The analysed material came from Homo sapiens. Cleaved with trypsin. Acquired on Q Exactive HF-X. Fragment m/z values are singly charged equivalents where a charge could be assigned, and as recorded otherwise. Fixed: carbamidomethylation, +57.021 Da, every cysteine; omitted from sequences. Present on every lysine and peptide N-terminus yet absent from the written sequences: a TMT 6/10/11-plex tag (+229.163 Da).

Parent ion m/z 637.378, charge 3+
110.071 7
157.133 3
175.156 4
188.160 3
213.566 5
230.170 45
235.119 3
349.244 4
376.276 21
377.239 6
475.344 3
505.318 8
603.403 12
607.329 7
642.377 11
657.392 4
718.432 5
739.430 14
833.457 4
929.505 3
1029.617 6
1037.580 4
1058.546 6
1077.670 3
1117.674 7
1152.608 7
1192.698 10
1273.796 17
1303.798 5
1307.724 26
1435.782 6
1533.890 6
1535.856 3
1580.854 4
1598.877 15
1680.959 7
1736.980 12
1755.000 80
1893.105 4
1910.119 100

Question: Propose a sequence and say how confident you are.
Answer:
* FTELKDDQVK	confident

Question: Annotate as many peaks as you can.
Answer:
* 376.276 = y1
* 475.344 = y2
* 603.403 = y3
* 718.432 = y4
* 833.457 = y5
* 1303.798 = y7
* 1533.890 = y9
* 377.239 = b1
* 607.329 = b3
* 1077.670 = b5
* 1192.698 = b6
* 1307.724 = b7
* 1435.782 = b8
* 349.244 = a1
* 1910.119 = precursor
* 230.170 = tag ion

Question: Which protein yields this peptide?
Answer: Hexokinase-1 (HK1, P19367), residues 11 to 20.

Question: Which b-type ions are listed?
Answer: b1, b3, b5, b6, b7 and b8.

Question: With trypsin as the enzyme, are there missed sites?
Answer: Number missed: 1, directly after K5.

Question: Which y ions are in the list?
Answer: y1, y2, y3, y4, y5, y7 and y9.